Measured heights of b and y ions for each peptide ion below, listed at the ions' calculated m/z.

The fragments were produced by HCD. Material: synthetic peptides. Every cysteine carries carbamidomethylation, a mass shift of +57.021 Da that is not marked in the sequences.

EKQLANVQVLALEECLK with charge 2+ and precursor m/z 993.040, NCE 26
mz 975.518 int 999 ann y8
mz 1202.645 int 799 ann y10
mz 1415.756 int 599 ann y12
mz 386.203 int 400 ann b3
mz 678.313 int 400 ann y5
mz 783.436 int 400 ann b7
mz 862.434 int 400 ann y7
mz 864.472 int 400 ann y15^2
mz 1074.586 int 400 ann y9
mz 1486.793 int 400 ann y13
mz 570.325 int 200 ann b5
mz 791.397 int 200 ann y6
mz 1010.563 int 200 ann b9
mz 1123.647 int 200 ann b10
mz 1301.713 int 200 ann y11
mz 1599.877 int 200 ann y14

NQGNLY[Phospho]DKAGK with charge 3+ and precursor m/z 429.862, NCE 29
mz 761.323 int 999 ann y6
mz 437.707 int 919 ann y7^2
mz 381.165 int 719 ann y6^2
mz 518.293 int 619 ann y5
mz 494.729 int 589 ann y8^2
mz 204.134 int 569 ann y2
mz 259.650 int 539 ann y5^2
mz 275.171 int 509 ann y3
mz 523.239 int 450 ann y9^2
mz 243.109 int 380 ann b2
mz 874.407 int 370 ann y7
mz 403.266 int 250 ann y4
mz 147.113 int 200 ann y1
mz 202.137 int 110 ann y4^2
mz 587.269 int 40 ann y10^2

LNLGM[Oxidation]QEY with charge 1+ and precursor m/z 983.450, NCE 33
mz 228.134 int 999 ann b2
mz 182.081 int 519 ann y1
mz 398.240 int 340 ann b4
mz 439.182 int 340 ann y3
mz 545.275 int 270 ann b5
mz 586.218 int 230 ann y4
mz 673.334 int 180 ann b6
mz 802.376 int 160 ann b7
mz 341.218 int 140 ann b3
mz 756.323 int 140 ann y6
mz 870.366 int 80 ann y7
mz 643.239 int 70 ann y5

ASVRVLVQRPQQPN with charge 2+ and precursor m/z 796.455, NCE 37
mz 230.114 int 999 ann y2
mz 1079.596 int 569 ann y9
mz 1178.664 int 450 ann y10
mz 414.246 int 410 ann b4
mz 725.467 int 390 ann b7
mz 681.902 int 350 ann b12^2
mz 966.512 int 350 ann y8
mz 626.398 int 330 ann b6
mz 617.873 int 310 ann b11^2
mz 505.317 int 290 ann b9^2
mz 853.525 int 290 ann b8
mz 133.061 int 280 ann y1
mz 730.428 int 230 ann b13^2
mz 583.283 int 200 ann y5
mz 867.443 int 130 ann y7
mz 159.076 int 120 ann b2
mz 717.420 int 110 ann y12^2
mz 358.172 int 100 ann y3
mz 1234.738 int 80 ann b11

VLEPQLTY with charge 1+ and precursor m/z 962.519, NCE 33
mz 621.324 int 999 ann y5
mz 213.160 int 282 ann b2
mz 567.314 int 174 ann b5
mz 342.202 int 130 ann b3
mz 680.398 int 130 ann b6
mz 396.213 int 109 ann y3
mz 283.129 int 87 ann y2
mz 524.271 int 65 ann y4
mz 781.445 int 43 ann b7
mz 182.081 int 22 ann y1
mz 439.255 int 22 ann b4
mz 750.367 int 22 ann y6

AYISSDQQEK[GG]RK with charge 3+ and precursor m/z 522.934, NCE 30
mz 666.847 int 999 ann y10^2
mz 610.305 int 859 ann y9^2
mz 235.108 int 180 ann b2
mz 523.273 int 110 ann y7^2
mz 566.789 int 110 ann y8^2
mz 465.759 int 60 ann y6^2
mz 748.379 int 50 ann y11^2
mz 674.394 int 20 ann y4
mz 802.453 int 20 ann y5
mz 930.512 int 20 ann y6
mz 147.113 int 10 ann y1
mz 303.214 int 10 ann y2

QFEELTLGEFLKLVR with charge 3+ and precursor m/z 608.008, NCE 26
mz 588.361 int 999 ann y10^2
mz 644.903 int 589 ann y11^2
mz 773.946 int 430 ann y13^2
mz 709.424 int 400 ann y12^2
mz 481.295 int 370 ann y8^2
mz 537.837 int 360 ann y9^2
mz 961.583 int 90 ann y8
mz 276.134 int 80 ann b2
mz 847.480 int 70 ann y14^2
mz 388.263 int 60 ann y6^2
mz 515.366 int 60 ann y4
mz 387.271 int 50 ann y3
mz 628.450 int 40 ann y5
mz 775.519 int 40 ann y6
mz 175.119 int 30 ann y1
mz 405.177 int 30 ann b3
mz 452.784 int 20 ann y7^2
mz 904.561 int 20 ann y7
mz 1074.667 int 20 ann y9
mz 258.187 int 10 ann y4^2
mz 274.187 int 10 ann y2
mz 314.729 int 10 ann y5^2
mz 1175.715 int 10 ann y10

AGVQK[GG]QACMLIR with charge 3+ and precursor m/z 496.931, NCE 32
mz 692.358 int 999 ann y5
mz 763.395 int 879 ann y6
mz 532.328 int 869 ann y4
mz 401.287 int 589 ann y3
mz 891.454 int 380 ann y7
mz 175.119 int 360 ann y1
mz 288.203 int 280 ann y2
mz 228.134 int 260 ann b3
mz 567.300 int 150 ann y8^2
mz 129.066 int 110 ann b2
mz 356.193 int 110 ann b4
mz 598.331 int 110 ann b5
mz 726.389 int 90 ann b6
mz 346.683 int 80 ann y5^2
mz 299.669 int 60 ann b5^2
mz 631.329 int 60 ann y9^2
mz 709.374 int 60 ann y11^2
mz 1133.592 int 60 ann y8
mz 797.426 int 50 ann b7
mz 399.217 int 40 ann b7^2
mz 363.698 int 30 ann b6^2
mz 957.457 int 30 ann b8
mz 201.147 int 20 ann y3^2
mz 266.667 int 20 ann y4^2
mz 479.232 int 20 ann b8^2
mz 382.201 int 10 ann y6^2
mz 680.863 int 10 ann y10^2

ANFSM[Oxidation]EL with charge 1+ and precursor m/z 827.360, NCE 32
mz 186.087 int 999 ann b2
mz 408.180 int 549 ann y3
mz 333.156 int 410 ann b3
mz 420.188 int 200 ann b4
mz 495.212 int 190 ann y4
mz 261.145 int 130 ann y2
mz 567.223 int 120 ann b5

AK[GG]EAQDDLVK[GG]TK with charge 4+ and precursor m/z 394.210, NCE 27
mz 490.298 int 999 ann y3
mz 589.367 int 410 ann y4
mz 248.160 int 280 ann y2
mz 443.225 int 200 ann b3
mz 872.374 int 200 ann b7
mz 314.182 int 120 ann b2
mz 514.262 int 90 ann b4
mz 702.451 int 80 ann y5
mz 147.113 int 70 ann y1
mz 436.691 int 60 ann b7^2
mz 642.321 int 60 ann b5
mz 932.505 int 60 ann y7
mz 321.664 int 40 ann b5^2
mz 817.478 int 40 ann y6
mz 222.116 int 30 ann b3^2
mz 295.187 int 30 ann y4^2
mz 379.177 int 30 ann b6^2
mz 663.836 int 30 ann b10^2
mz 757.348 int 30 ann b6
mz 245.653 int 20 ann y3^2
mz 257.635 int 20 ann b4^2
mz 351.729 int 20 ann y5^2
mz 442.893 int 20 ann b10^3
mz 985.458 int 20 ann b8
mz 157.595 int 10 ann b2^2
mz 530.785 int 10 ann y8^2

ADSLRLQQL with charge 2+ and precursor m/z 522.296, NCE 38
mz 857.520 int 999 ann y7
mz 784.431 int 929 ann b7
mz 187.071 int 909 ann b2
mz 543.289 int 759 ann b5
mz 657.404 int 450 ann y5
mz 132.102 int 430 ann y1
mz 656.373 int 360 ann b6
mz 972.547 int 280 ann y8
mz 770.488 int 270 ann y6
mz 274.103 int 240 ann b3
mz 912.490 int 240 ann b8
mz 260.160 int 150 ann y2
mz 387.187 int 40 ann b4
mz 392.719 int 30 ann b7^2
mz 272.148 int 10 ann b5^2
mz 388.219 int 10 ann y3

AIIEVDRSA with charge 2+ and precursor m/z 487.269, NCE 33
mz 676.326 int 999 ann y6
mz 789.410 int 919 ann y7
mz 547.283 int 699 ann y5
mz 185.128 int 330 ann b2
mz 333.188 int 170 ann y3
mz 448.215 int 150 ann y4
mz 298.213 int 50 ann b3
mz 395.209 int 20 ann y7^2
mz 427.255 int 20 ann b4
mz 177.087 int 10 ann y2